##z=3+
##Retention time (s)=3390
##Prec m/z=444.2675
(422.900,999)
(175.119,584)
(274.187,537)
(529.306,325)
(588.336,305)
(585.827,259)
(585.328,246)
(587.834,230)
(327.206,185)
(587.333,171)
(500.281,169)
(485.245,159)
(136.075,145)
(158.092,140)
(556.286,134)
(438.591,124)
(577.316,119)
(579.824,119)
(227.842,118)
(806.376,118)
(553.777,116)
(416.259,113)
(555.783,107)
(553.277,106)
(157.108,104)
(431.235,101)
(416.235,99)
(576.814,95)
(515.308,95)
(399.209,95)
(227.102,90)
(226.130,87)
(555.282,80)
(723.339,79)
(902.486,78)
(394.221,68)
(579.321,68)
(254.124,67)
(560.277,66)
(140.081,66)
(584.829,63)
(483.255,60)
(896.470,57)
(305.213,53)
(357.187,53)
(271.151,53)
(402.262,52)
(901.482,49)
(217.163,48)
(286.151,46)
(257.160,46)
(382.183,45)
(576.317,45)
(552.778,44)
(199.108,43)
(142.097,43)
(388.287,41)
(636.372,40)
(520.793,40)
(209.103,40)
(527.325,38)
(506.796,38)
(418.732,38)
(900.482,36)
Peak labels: 157.108 is y_1-H2O | 158.092 is y_1-NH3 | 175.119 is y_1 | 254.124 is b_2-NH3 | 257.160 is y_2-NH3 | 271.151 is b_2 | 274.187 is y_2 | 305.213 is intact tag | 382.183 is b_3-NH3 | 399.209 is b_3 | 416.259 is b_4²⁺ | 438.591 is parent-NH3³⁺ | 483.255 is y_4-NH3 | 500.281 is y_4 | 520.793 is b_6-NH3²⁺ | 529.306 is b_6²⁺
Possible peptides: {"RNQK(+304.21)PEVR": 0.99}
Chemical formula: C50[13C]7H100N18[15N]2O16
Intensity explained: 32%
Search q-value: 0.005
Source protein: Large ribosomal subunit protein eL24 (RPL24, P83731)
Observed mass: 1329.781 Da
Order not fixed by the main ion series: R1-N2, P5-E6

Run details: The sample was sourced from Homo sapiens. Recorded for this sample: method: TMTpro 18-plex, Orbitrap HCD MS2. enzyme=trypsin. Peptide fragmentation: HCD.